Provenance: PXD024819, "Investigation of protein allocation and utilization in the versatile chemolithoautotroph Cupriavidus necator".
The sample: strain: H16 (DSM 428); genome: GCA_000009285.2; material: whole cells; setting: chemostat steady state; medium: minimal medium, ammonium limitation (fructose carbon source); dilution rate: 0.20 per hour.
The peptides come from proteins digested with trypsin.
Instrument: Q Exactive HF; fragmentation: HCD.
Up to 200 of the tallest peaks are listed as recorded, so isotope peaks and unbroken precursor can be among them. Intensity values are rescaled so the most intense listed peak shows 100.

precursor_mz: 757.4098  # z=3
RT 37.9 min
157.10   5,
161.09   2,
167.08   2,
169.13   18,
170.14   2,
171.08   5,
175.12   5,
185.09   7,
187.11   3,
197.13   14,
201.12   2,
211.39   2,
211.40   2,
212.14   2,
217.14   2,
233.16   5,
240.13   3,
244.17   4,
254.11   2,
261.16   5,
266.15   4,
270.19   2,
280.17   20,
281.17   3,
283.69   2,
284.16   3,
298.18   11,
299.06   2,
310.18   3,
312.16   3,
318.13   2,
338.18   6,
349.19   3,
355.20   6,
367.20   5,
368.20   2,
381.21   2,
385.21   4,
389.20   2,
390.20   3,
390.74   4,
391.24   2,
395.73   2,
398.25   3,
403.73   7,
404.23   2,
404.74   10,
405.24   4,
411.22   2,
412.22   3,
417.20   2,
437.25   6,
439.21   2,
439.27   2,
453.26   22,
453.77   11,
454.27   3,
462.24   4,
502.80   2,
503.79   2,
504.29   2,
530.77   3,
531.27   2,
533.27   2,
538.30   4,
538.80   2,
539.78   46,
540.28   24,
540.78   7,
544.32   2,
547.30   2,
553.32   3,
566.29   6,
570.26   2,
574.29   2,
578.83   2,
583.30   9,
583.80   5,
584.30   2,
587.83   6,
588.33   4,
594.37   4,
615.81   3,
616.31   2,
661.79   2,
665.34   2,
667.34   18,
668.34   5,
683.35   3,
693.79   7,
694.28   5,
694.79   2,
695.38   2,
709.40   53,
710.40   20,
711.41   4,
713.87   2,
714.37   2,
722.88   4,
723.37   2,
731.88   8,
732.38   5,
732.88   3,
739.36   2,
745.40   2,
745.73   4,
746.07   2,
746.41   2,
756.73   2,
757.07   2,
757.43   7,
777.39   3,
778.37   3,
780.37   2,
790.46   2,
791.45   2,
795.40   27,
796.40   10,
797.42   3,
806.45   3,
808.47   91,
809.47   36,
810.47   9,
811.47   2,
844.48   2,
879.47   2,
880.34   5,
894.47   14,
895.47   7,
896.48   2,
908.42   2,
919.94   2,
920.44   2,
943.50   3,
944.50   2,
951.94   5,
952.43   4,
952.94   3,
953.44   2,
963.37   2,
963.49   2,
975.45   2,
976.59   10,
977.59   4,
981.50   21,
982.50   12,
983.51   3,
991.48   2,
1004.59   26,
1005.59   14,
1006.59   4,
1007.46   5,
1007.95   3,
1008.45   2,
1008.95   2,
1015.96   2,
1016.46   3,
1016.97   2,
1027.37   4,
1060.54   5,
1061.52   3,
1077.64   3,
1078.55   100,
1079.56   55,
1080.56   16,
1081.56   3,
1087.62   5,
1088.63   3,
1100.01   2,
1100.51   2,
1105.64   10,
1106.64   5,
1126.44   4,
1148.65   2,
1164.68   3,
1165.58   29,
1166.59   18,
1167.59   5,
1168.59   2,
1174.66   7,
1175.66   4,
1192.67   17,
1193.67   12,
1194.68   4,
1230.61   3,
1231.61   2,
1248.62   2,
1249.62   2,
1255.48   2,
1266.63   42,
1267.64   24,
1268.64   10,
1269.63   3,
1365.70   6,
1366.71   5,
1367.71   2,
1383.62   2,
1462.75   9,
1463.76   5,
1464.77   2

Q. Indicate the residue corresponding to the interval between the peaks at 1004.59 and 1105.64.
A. The spacing of 101.05 matches threonine (T), whose residue mass is 101.05.

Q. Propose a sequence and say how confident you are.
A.
  LRQPVDVPVTSPSVQTEVYR (99%)

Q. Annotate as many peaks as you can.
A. 157.10 SP-CO internal | 167.08 SP-H2O internal | 169.13 PV-CO internal | 170.14 PV-CO internal M+1 | 175.12 y1 | 185.09 SP internal | 187.11 SV internal | 197.13 PV internal | 201.12 VT internal | 266.15 PSV-H2O internal | 270.19 b2 | 280.17 PVT-H2O internal | 281.17 PVT-H2O internal M+1 | 284.16 PSV internal | 298.18 PVT internal | 312.16 PVD internal | 338.18 y2 | 355.20 b6 2+ | 385.21 PVTS internal | 389.20 y6-H2O 2+ | 395.73 b7-H2O 2+ | 398.25 b3 | 404.74 b7 2+ | 405.24 b7 2+ M+1 | 411.22 PVDV internal | 412.22 PSVQ internal | 437.25 y3 | 453.26 b8 2+ | 453.77 b8 2+ M+1 | 454.27 b8 2+ M+2 | 502.80 b9 2+ | 530.77 y9-H2O 2+ | 531.27 y9-H2O 2+ M+1 | 539.78 y9 2+ | 540.28 y9 2+ M+1 | 540.78 y9 2+ M+2 | 544.32 b10-H2O 2+ | 553.32 b10 2+ | 566.29 y4 | 574.29 y10-H2O 2+ | 583.30 y10 2+ | 583.80 y10 2+ M+1 | 584.30 y10 2+ M+2 | 587.83 b11-H2O 2+ | 588.33 b11-H2O 2+ M+1 | 594.37 b5 | 667.34 y5 | 668.34 y5 M+1 | 683.35 y12 2+ | 709.40 b6 | 710.40 b6 M+1 | 711.41 b6 M+2 | 722.88 y13-H2O 2+ | 723.37 y13-H2O 2+ M+1 | 731.88 y13 2+ | 732.38 y13 2+ M+1 | 732.88 y13 2+ M+2 | 777.39 y6-H2O | 778.37 y6-NH3 | 790.46 b7-H2O | 791.45 b7-H2O M+1 | 795.40 y6 | 796.40 y6 M+1 | 808.47 b7 | 809.47 b7 M+1 | 810.47 b7 M+2 | 811.47 b7 M+3 | 894.47 y7 | 895.47 y7 M+1 | 896.48 y7 M+2 | 963.49 y8-H2O | 976.59 a9 | 977.59 a9 M+1 | 981.50 y8 | 982.50 y8 M+1 | 983.51 y8 M+2 | 1004.59 b9 | 1005.59 b9 M+1 | 1006.59 b9 M+2 | 1060.54 y9-H2O | 1061.52 y9-NH3 | 1077.64 a10 | 1078.55 y9 | 1079.56 y9 M+1 | 1080.56 y9 M+2 | 1081.56 y9 M+3 | 1087.62 b10-H2O | 1088.63 b10-H2O M+1 | 1105.64 b10 | 1106.64 b10 M+1 | 1164.68 a11 | 1165.58 y10 | 1166.59 y10 M+1 | 1167.59 y10 M+2 | 1168.59 y10 M+3 | 1174.66 b11-H2O | 1175.66 b11-H2O M+1 | 1192.67 b11 | 1193.67 b11 M+1 | 1194.68 b11 M+2 | 1248.62 y11-H2O | 1249.62 y11-H2O M+1 | 1266.63 y11 | 1267.64 y11 M+1 | 1268.64 y11 M+2 | 1365.70 y12 | 1366.71 y12 M+1 | 1367.71 y12 M+2 | 1462.75 y13 | 1463.76 y13 M+1 | 1464.77 y13 M+2

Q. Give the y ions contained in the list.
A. y1, y2, y3, y4, y5, y6, y7, y8, y9, y10, y11, y12 and y13.

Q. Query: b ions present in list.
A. b2, b3, b5, b6, b7, b8, b9, b10 and b11.